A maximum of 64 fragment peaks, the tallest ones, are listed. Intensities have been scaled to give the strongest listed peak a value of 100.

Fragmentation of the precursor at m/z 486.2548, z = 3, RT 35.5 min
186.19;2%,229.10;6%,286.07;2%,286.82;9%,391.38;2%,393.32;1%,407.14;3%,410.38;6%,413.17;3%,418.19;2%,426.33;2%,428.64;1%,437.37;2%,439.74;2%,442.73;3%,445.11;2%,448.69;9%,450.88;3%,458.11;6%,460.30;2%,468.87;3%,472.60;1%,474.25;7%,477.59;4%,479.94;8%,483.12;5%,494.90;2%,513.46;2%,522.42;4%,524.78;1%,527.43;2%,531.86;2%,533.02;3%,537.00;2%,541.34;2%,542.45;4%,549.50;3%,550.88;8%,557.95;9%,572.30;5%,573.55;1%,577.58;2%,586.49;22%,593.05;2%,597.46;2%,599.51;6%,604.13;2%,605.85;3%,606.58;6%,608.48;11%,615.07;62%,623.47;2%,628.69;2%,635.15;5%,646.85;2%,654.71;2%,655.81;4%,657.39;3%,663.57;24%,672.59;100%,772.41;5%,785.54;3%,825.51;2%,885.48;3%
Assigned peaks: 572.30 y5, 286.82 y5²⁺, 522.42 y9²⁺, 557.95 y10²⁺ +A, 586.49 y11²⁺ +G, 615.07 y12²⁺ +G, 672.59 y13²⁺ +D, 885.48 b9, 655.81 b13²⁺, 663.57 y13-H2O²⁺, 448.69 y13³⁺ or y8-H2O²⁺
Best hit: [+42.0106]-ADGGAERADGRIVK
How sure: near certain, 99%
Close rivals: none
Calculated monoisotopic mass: 1455.7430 Da; Mass error: -0.3 ppm; Neutral mass: 1455.743 Da; Residues the ladder does not order: E6-D9, G10-V13

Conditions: Derived from Pogona vitticeps. Proteins were cut into peptides with trypsin. Instrument of acquisition: Orbitrap Fusion Lumos. Low-resolution MS/MS; allow 0.5 m/z on fragment masses.